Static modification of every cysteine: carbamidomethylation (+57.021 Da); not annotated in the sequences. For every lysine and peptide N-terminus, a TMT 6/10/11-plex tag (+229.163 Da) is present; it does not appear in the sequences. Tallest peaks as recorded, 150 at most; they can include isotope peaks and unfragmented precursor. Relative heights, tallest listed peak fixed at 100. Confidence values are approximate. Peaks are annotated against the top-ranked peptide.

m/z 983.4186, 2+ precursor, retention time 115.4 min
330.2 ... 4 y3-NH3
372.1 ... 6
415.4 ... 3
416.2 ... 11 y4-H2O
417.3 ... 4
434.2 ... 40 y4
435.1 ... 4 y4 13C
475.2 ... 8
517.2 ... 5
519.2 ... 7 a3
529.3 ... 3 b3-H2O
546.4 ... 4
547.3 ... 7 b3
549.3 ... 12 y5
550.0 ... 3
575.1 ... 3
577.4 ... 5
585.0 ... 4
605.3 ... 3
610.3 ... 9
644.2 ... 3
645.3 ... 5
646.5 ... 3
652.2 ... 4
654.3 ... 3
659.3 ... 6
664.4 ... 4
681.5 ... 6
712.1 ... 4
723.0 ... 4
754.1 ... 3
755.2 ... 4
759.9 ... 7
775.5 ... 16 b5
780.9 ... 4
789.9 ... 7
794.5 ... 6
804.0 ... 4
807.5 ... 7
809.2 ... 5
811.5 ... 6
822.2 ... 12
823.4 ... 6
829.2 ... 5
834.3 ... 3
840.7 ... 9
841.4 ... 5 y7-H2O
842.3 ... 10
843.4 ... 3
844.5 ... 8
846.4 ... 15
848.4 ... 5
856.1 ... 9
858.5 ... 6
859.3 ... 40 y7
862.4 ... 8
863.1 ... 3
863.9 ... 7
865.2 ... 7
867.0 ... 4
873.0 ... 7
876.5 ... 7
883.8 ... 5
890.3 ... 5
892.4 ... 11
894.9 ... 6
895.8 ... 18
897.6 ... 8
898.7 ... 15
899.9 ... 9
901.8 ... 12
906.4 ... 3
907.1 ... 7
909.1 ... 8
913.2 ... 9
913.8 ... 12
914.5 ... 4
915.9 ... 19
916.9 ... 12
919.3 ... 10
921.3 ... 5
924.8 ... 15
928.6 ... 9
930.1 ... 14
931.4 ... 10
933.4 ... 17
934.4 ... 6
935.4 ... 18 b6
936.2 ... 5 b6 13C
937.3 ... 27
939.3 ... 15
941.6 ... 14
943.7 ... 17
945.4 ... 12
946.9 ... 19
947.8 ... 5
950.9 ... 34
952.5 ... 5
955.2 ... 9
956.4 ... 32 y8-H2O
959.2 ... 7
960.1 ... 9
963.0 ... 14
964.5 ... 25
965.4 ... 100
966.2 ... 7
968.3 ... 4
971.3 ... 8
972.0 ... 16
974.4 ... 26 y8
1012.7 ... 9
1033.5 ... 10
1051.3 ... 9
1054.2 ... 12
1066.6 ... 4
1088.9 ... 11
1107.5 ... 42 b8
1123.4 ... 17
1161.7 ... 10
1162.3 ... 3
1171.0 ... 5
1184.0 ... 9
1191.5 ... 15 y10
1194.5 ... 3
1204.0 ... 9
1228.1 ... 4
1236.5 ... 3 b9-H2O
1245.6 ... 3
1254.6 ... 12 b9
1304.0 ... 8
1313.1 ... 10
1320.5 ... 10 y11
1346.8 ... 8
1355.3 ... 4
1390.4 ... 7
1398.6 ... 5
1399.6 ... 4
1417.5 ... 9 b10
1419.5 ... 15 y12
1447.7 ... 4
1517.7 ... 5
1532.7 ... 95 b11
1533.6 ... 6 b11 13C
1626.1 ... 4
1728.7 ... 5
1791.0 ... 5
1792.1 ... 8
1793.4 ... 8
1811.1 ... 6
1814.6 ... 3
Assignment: TSEVECGDFYN[+0.9840]SGDR
Probability correct: 99%
Also possible: none close
Modifications: deamidation on N11
Calculated monoisotopic mass: 1964.8261 Da
Error: -1.8 ppm
Cleavages seen: 9 of 14
Species: Rattus norvegicus
Observed mass: 1964.823 Da

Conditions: Organism(s): Rattus norvegicus. Sample conditions: strain: Han Wistar (RjHan:WI); time: 12 weeks on diet; diet: CDAA and CSAA animals mixed in one TMT plex. Digestion protease: trypsin. Fragmentation by CID; spectra measured on Orbitrap Fusion Lumos. Fragment m/z values are accurate only to about 0.5.